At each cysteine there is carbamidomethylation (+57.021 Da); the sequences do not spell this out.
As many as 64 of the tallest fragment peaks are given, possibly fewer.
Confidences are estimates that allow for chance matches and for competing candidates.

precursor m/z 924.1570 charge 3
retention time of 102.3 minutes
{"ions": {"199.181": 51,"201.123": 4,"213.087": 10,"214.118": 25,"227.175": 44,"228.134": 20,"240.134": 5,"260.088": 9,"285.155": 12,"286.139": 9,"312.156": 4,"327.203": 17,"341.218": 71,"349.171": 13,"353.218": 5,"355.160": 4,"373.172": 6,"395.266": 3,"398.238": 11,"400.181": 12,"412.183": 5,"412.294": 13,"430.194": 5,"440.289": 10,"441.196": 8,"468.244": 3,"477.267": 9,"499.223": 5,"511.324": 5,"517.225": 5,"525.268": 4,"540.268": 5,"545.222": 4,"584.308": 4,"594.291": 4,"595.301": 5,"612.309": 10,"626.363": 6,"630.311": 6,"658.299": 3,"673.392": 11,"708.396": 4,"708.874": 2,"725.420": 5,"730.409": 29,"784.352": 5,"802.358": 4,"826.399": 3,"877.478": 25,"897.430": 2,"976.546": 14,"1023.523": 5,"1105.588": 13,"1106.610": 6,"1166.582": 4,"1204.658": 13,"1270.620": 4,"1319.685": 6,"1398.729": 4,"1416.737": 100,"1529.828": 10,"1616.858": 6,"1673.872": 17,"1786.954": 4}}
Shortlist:
1. ILNVADVSGDLGSLPDVEVFGPVKSDK (0.75)
2. ILNVADVSGDIGSLPDVEVFGPVKSDK (0.25)
Leucine and isoleucine cannot be told apart here.
Precursor neutral mass: 2769.449 Da
Peak labels under the best match: 349.17 [y3]; 477.27 [y4]; 673.39 [y6]; 730.41 [y7]; 877.48 [y8]; 976.55 [y9]; 1105.59 [y10]; 1204.66 [y11]; 1319.69 [y12]; 1416.74 [y13]; 708.87 [y13(2+)]; 1529.83 [y14]; 1616.86 [y15]; 1673.87 [y16]; 1786.95 [y17]; 1023.52 [y20(2+)]; 227.18 [b2]; 341.22 [b3]; 440.29 [b4]; 511.32 [b5]; 725.42 [b7]; 1398.73 [y13-H2O]; 708.40 [b7-NH3]; 199.18 [a2]; 412.29 [a4]; 201.12 [int SL]; 213.09 [int PD]; 214.12 [int NV]; 228.13 [int LN]; 260.09 [int SGD]; 285.16 [int NVA]; 286.14 [int VAD]; 312.16 [int PDV]; 327.20 [int LNV]; 373.17 [int ADVS]; 398.24 [int LNVA]; 400.18 [int NVAD]; 441.20 [int PDVE]; 540.27 [int PDVEV]

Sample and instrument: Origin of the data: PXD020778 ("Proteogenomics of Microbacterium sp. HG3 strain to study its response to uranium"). Sample organism: Microbacterium sp. Experimental condition: strain: HG3. Enzyme: trypsin. Instrument = Q Exactive HF.